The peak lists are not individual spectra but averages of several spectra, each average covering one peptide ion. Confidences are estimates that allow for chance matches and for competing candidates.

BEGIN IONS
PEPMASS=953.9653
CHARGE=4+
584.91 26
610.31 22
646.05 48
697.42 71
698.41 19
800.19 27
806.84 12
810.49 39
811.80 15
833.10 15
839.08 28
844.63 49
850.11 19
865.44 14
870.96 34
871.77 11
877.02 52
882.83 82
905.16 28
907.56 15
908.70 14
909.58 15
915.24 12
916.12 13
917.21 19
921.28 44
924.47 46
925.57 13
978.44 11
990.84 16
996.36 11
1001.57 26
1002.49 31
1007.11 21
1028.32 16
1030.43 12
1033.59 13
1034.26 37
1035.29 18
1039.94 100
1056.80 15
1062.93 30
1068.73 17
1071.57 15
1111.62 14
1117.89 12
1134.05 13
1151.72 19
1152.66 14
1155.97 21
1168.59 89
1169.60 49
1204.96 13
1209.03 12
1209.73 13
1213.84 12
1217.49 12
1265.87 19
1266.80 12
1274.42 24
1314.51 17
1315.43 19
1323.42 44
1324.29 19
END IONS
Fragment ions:
  584.91 y10(2+)
  610.31 y5
  646.05 b12-H3PO4(2+)
  697.42 y6
  698.41 y6+i
  810.49 y7
  844.63 b22(3+)
  921.28 b16(2+)
  924.47 y8
  925.57 y8+i
  1071.57 y9
  1168.59 y10
  1169.60 y10+i
  1209.03 b21(2+)
  1274.42 b23-H3PO4(2+)
  1323.42 b23(2+)
Plausible peptides:
1) ISVDHIESARLS(ph)PIKNDLSFNNNPFNLSFNSSR, tentative, 60%
2) IS(ph)VDHIESARLSPIKNDLSFNNNPFNLSFNSSR, doubtful, 30%
3) ISVDHIES(ph)ARLSPIKNDLSFNNNPFNLSFNSSR, doubtful, 10%
Positional isomers that this scan does not fully resolve.

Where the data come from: Biological source: Plasmodium falciparum. Fragmentation: CID. Low-resolution MS/MS; allow 0.5 m/z on fragment masses.